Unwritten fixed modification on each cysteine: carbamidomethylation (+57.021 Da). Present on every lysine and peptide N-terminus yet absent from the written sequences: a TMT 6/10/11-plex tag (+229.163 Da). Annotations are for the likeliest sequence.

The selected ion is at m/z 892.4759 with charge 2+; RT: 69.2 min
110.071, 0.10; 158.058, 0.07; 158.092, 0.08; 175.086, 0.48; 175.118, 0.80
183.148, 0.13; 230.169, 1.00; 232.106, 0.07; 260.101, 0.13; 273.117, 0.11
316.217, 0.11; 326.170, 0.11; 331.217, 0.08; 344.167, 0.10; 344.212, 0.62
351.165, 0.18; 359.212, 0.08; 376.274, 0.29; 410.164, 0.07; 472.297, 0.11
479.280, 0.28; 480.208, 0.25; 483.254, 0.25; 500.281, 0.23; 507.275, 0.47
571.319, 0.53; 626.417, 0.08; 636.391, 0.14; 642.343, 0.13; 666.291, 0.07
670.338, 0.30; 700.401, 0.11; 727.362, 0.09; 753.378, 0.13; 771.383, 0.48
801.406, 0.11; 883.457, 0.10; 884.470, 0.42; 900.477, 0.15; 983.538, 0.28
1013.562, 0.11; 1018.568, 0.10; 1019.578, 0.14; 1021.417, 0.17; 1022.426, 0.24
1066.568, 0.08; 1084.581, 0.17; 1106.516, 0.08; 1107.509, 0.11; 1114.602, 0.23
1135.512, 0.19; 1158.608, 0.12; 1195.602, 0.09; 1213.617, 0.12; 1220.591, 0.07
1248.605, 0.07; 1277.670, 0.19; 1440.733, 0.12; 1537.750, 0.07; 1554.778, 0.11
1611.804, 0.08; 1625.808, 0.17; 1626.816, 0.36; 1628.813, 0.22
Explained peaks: {"230.169": "intact tag", "175.118": "y1", "344.212": "b1", "571.319": "y5", "771.383": "b4", "507.275": "b2", "884.470": "b5", "670.338": "b3", "983.538": "b6", "479.280": "a2", "483.254": "y4-NH3", "500.281": "y4", "1114.602": "y10", "1277.670": "y11", "1084.581": "b7", "900.477": "y8", "642.343": "a3", "753.378": "b4-H2O", "1440.733": "y12", "1213.617": "b8", "326.170": "internal PLD", "801.406": "y7", "316.217": "a1", "273.117": "y2-NH3", "1013.562": "y9", "883.457": "precursor-H2O++", "1195.602": "b8-H2O", "158.092": "y1-NH3", "1066.568": "b7-H2O"}
Peptide call: NYYTIVTEAPLDR
Est. probability: 99%
Next best: none in contention
PTMs: only the fixed ones
Elemental formula: C78[13C]4H127N18[15N]O25
Error: +1.0 ppm
Explained intensity: 61%
Precursor neutral mass: 1782.937 Da

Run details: The study covers Homo sapiens and Mus musculus. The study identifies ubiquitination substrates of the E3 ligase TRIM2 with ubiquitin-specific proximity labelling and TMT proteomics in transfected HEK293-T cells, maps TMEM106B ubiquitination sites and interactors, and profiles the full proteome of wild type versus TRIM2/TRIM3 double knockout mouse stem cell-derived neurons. Recorded for this sample: method: TMT isobaric labelling, high pH reversed-phase fractionation, nanoLC-MS/MS DDA; fraction: fraction 10. Digest: trypsin. Peptides were fragmented with HCD.